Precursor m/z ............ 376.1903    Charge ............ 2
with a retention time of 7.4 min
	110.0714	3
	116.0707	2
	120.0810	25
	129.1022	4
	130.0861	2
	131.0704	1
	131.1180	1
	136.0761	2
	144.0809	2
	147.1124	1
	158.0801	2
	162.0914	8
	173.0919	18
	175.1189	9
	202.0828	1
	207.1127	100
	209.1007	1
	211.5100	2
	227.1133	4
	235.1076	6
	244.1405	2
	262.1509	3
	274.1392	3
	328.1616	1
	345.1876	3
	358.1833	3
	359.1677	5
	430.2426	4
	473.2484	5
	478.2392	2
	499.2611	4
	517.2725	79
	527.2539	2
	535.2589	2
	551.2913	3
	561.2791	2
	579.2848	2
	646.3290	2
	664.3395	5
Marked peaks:
- 173.0919: y2+
- 274.1392: y3+
- 430.2426: y4+
- 517.2725: y5+
- 664.3395: y6+
- 235.1076: b2+
- 478.2392: b4+
- 579.2848: b5+
- 499.2611: y5-H2O+
- 646.3290: y6-H2O+
- 561.2791: b5-H2O+
- 207.1127: a2+
- 551.2913: a5+
- 244.1405: internal SR
- 345.1876: internal SRT
- 120.0810: immonium F
Rank 1: SFSRTPG (0.99)
Molecular formula: C32H50N10O11
Calculated mass: 750.3661 Da
Matched intensity: 80%
Cleavages seen: 5 of 6
Peptide ends: one end was not made by the enzyme
Order not shown by the fragments: P6-G7

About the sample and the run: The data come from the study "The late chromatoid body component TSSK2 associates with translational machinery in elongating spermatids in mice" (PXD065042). The sample was sourced from Mus musculus. The study asks what the late chromatoid body does in elongating mouse spermatids, by identifying proteins that interact with its marker kinase TSSK2. TSSK2 complexes were immunoprecipitated from adult mouse testis lysate in two replicates and compared with a control mouse IgG immunoprecipitation by LC-MS/MS. The proteins underwent trypsin digestion. The instrument in this experiment was Q Exactive HF; ions were fragmented by HCD.